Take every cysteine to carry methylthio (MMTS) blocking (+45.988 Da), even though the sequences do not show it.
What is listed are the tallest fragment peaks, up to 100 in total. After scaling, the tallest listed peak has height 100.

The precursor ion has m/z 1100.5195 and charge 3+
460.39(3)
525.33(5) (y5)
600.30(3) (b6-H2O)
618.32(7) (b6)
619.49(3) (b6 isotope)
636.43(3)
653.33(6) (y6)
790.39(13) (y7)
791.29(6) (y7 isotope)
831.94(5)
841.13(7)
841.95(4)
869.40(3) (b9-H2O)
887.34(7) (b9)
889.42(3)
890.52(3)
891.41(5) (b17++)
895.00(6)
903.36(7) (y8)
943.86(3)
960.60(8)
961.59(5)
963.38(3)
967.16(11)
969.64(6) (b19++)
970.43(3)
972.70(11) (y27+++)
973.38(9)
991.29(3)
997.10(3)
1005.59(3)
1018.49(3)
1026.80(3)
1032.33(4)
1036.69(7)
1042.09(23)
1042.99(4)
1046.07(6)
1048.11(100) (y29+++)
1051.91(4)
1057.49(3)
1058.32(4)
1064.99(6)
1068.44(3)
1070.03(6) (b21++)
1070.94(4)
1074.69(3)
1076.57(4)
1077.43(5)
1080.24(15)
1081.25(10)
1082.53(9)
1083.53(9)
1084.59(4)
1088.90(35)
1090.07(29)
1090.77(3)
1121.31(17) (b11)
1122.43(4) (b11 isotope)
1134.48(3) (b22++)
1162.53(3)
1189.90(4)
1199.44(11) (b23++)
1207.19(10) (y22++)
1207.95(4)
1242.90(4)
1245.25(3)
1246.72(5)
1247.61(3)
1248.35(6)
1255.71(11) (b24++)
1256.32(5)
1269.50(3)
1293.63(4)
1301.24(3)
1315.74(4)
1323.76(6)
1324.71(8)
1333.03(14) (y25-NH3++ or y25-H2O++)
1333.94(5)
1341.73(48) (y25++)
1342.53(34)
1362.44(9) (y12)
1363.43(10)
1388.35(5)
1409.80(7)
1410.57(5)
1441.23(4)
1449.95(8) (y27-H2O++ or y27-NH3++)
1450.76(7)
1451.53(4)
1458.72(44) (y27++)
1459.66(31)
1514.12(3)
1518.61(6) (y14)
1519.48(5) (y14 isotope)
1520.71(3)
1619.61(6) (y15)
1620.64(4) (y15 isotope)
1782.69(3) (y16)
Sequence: ASPQPHPTAPHPNANYTGVNSEEIHQSGSFK (high, 99%)
Modified residues: none
Error: -0.8 ppm
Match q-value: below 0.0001
Species: Bemisia tabaci
Residues the ladder does not order: A1-S2, P3-Q4, P5-H6, P7-A9, P10-H11, P12-N15, G18-V19, N20-S21, S27-K31

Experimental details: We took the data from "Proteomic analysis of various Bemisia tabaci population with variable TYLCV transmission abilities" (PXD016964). Sample organism: Bemisia tabaci. Sample details: material: whole adult insects; medium: cotton seedlings. Protease for the digest: trypsin. Data acquired on LTQ Orbitrap Velos. Fragments were measured at unit resolution, so match them within 0.5 m/z.